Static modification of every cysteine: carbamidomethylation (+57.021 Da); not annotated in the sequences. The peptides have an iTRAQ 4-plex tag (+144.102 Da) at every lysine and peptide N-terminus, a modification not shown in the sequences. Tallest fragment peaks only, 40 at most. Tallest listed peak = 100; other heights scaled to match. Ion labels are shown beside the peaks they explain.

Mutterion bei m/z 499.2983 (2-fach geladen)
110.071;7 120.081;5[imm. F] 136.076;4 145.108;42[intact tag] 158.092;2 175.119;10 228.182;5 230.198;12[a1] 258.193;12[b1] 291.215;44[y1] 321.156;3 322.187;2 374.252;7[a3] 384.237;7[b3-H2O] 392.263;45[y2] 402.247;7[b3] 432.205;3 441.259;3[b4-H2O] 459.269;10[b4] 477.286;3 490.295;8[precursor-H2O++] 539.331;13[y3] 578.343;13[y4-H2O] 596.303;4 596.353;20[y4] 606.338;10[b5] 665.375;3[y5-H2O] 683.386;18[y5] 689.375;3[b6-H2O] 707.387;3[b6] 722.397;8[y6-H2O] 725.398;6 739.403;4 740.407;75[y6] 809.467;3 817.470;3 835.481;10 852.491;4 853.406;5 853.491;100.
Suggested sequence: LGSGFTK
Chance of being right: 0.99
Modifications: only the fixed ones; Chemical formula: C40[13C]6H76N10[15N]2O12; Calculated monoisotopic mass: 996.5848 Da; Precursor mass error: -2.7 ppm; Intensity explained: 67%; Cleavages seen: 6 of 6; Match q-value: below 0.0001; Protein match: Ly6/PLAUR domain containing 11 (Lypd11, A0A0U1RNJ8); Protein's organism: Mus musculus; Neutral mass: 996.582 Da; Order taken from the database: none

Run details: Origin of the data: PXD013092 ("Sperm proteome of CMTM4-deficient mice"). organism=Mus musculus. Sample details: material: sperm; itraq mix: Cmtm4 knockout and wild type. The digestion used trypsin. The instrument used was Q Exactive.